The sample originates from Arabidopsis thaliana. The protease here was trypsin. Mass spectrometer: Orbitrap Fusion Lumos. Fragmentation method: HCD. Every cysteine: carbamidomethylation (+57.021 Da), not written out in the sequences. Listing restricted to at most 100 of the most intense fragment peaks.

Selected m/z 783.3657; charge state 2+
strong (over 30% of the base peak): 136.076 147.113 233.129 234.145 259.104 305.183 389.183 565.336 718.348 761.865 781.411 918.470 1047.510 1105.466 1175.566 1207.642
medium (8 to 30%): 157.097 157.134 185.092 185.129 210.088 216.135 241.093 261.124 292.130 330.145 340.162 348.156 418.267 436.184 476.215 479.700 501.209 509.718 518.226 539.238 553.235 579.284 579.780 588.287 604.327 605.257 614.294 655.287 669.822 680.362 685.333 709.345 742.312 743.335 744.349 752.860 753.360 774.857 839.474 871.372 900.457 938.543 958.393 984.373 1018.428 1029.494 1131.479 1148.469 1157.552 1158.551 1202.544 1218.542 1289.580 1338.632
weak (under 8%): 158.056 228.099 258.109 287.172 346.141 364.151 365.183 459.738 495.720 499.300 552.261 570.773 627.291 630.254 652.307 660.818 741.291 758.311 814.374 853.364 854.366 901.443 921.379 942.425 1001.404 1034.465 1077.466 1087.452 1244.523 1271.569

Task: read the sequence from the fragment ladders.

The precursor has m/z 783.3657 and charge 2+, which gives a neutral mass of 1564.717 Da.

y series | from C-terminus | start H2O + H+ (19.018):
y1 147.113: +128.095 = K
y2 234.145: +87.032 = S
y3 305.183: +71.038 = A
y4 418.267: +113.084 = L/I
y5 565.336: +147.069 = F
y6 680.362: +115.026 = D
y7 781.411: +101.049 = T
y8 918.470: +137.059 = H
y9 1047.510: +129.040 = E
y10 1175.566: +128.056 = Q
y11 1338.632: +163.066 = Y
Remaining mass between the last y ion and MH+: 227.09 = a stretch that the mass alone does not identify

b series, reading in from the N-terminus, initial value a proton (1.007):
b? 228.099: +227.092 = a stretch that the mass alone does not identify
b? 1001.404: +773.305 = a stretch that the mass alone does not identify
b? 1148.469: +147.065 = F

Result: <gap 227.092>YQEHTDFLASK, incomplete where a mass is shown. I and L are not distinguished.

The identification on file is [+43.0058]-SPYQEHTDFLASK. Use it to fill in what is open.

The gap of 227.092 is [+43.0058]-SP, calculated 227.091.
The peptide's calculated mass is 1564.716 Da.

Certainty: 0.90
Fragment assignments: 234.145 = y2, 718.348 = y12++, 918.470 = y8, 305.183 = y3, 1047.510 = y9, 147.113 = y1, 781.411 = y7, 136.076 = imm(Y), 233.129 = internal PY-CO, 389.183 = internal PYQ, 565.336 = y5, 1175.566 = y10, 669.822 = y11++, 1158.551 = y10-NH3, 579.780 = y10-NH3++, 261.124 = internal PY, 216.135 = y2-H2O, 1338.632 = y11, 210.088 = b2-H2O, 680.362 = y6, 518.226 = internal PYQE, 709.345 = y12-H2O++, 418.267 = y4, 1029.494 = y9-H2O, 774.857 = precursor-NH3++, 579.284 = y10-H2O++, 900.457 = y8-H2O, 292.130 = internal YQ, 157.134 = internal LA-CO, 984.373 = b8-NH3, 1157.552 = y10-H2O, 655.287 = internal PYQEH, 501.209 = internal HTDF, 588.287 = y10++, 185.129 = internal LA, 1148.469 = b9, 258.109 = internal QE, 1001.404 = b8, 228.099 = b2, 901.443 = y8-NH3, 630.254 = b5-H2O, 459.738 = y8++, 287.172 = y3-H2O, 1244.523 = b10-NH3, 346.141 = internal TDF-H2O, 364.151 = internal TDF, 660.818 = y11-H2O++